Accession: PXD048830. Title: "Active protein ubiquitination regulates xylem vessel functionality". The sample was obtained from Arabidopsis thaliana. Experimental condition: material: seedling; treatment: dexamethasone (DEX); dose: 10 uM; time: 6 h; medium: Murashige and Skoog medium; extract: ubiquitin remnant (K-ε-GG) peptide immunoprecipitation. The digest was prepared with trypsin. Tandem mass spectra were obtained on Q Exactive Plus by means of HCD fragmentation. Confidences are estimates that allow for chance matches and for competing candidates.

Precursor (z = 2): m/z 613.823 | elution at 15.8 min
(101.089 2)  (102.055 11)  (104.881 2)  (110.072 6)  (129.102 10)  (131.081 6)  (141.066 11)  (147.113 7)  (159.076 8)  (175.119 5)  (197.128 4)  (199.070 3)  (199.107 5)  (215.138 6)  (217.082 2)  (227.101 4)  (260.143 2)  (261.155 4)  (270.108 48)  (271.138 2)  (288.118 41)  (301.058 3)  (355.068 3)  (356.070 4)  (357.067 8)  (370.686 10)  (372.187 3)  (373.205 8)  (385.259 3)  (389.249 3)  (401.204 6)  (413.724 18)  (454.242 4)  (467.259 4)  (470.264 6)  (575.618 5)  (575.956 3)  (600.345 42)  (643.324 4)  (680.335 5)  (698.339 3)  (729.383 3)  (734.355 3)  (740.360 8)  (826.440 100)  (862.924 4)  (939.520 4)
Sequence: ASEIPEPNK[+114.0429]K
P(correct): 0.95
Formula: C52H87N15O19 | Share of listed intensity explained: 78% | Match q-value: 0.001 | Order taken from the database: A1-S2, P7-N8
Peak assignments: 102.055 imm E; 129.102 y1-H2O; 131.081 a2; 141.066 b2-H2O; 147.113 y1; 159.076 b2; 199.070 internal SE-H2O; 199.107 internal PE-CO; 217.082 internal SE; 227.101 internal PE; 270.108 b3-H2O; 288.118 b3; 373.205 a4; 389.249 y2; 401.204 b4; 413.724 y6++; 454.242 internal PNK[+114.0429]; 470.264 y7++; 600.345 y4; 680.335 internal PEPNK[+114.0429]; 729.383 y5; 826.440 y6; 939.520 y7